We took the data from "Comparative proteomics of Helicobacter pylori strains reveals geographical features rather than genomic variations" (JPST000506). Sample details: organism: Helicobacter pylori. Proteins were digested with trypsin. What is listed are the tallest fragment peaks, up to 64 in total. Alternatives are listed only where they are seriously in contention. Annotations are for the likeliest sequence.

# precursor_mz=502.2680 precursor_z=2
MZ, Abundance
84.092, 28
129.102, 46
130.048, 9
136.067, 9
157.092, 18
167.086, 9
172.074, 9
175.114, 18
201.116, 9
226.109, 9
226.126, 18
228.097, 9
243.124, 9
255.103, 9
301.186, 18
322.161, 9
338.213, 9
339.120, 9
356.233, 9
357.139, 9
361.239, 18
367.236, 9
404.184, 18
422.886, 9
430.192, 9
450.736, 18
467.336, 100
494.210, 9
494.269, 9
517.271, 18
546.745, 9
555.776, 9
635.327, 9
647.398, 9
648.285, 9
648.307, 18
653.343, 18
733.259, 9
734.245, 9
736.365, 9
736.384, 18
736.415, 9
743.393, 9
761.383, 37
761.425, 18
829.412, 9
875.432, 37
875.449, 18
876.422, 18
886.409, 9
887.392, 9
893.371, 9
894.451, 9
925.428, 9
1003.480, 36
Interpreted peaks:
m/z 175.114: y1
m/z 226.109: b2-NH3
m/z 338.213: b3-H2O
m/z 356.233: b3
m/z 404.184: y3
m/z 517.271: y4
m/z 648.307: y5
m/z 743.393: y6-H2O
m/z 761.383: y6
m/z 829.412: b7
m/z 875.432: y7
m/z 876.422: y7 M+1
Best hit: KNIMLNDR
Match confidence: 99%
Lower-ranked matches: none
Modified residues: none | Formula: C41H74N14O13S | Theoretical neutral mass: 1002.5280 Da | Intensity explained: 25% | Backbone bonds with an ion: 6 of 7 | Residues the ladder does not order: N6-D7